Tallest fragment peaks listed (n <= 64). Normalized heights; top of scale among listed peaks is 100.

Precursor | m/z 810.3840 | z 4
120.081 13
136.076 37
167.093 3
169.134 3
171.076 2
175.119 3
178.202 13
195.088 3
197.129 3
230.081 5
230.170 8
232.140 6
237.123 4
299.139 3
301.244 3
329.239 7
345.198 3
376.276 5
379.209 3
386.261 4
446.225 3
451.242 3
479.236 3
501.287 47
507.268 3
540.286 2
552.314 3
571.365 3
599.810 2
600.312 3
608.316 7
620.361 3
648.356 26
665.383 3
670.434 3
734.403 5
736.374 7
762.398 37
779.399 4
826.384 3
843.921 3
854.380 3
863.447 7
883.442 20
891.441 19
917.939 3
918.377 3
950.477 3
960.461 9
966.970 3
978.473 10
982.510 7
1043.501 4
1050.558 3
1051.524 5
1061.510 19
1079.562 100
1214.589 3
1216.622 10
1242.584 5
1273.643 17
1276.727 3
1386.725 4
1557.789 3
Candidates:
1. [TMT6plex]-VGDFNESTYYM[Oxidation]EGNLGHPVFQTQFGR (0.99)
Molecular formula: C142[13C]4H209N36[15N]O45S | Monoisotopic mass: 3237.5029 Da | Explained intensity: 85% | Bond coverage: 22 of 25 | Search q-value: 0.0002 | Species: Mus musculus | Observed mass: 3237.507 Da | Residues whose order the peaks leave open: T8-Y9, Y10-M11, G13-N14
Fragment annotation: 175.119 y1, 232.140 y2, 379.209 y3, 507.268 y4, 608.316 y5, 736.374 y6, 883.442 y7, 982.510 y8, 1079.562 y9, 540.286 y9^2, 1216.622 y10, 1273.643 y11, 1386.725 y12, 1557.789 y14, 779.399 y14^2, 843.921 y15^2, 826.384 y21^3, 329.239 b1, 386.261 b2, 501.287 b3, 648.356 b4, 762.398 b5, 891.441 b6, 978.473 b7, 1242.584 b9, 599.810 y10-18^2, 960.461 b7-18, 1061.510 b8-18, 301.244 a1, 620.361 a4, 734.403 a5, 863.447 a6, 950.477 a7, 1214.589 a9, 167.093 GH-28 internal, 169.134 PV-28 internal, 195.088 GH internal, 197.129 PV internal, 120.081 Imm-F, 136.076 Imm-Y, 230.170 cleaved tag, 600.312 y10-18^2 isotope

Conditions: The analysed material came from Mus musculus. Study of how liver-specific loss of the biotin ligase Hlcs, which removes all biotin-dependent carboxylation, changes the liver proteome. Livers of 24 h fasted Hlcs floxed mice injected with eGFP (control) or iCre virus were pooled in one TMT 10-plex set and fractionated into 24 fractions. Recorded for this sample: run type: fraction series; material: liver; genotype: Hlcs floxed; time: 24 h fasted; tmt mix: eGFP-injected control and iCre-injected Hlcs liver knockout; fraction: 2. Enzyme used for proteolysis: trypsin. Run on Orbitrap Fusion Lumos, fragmented with HCD.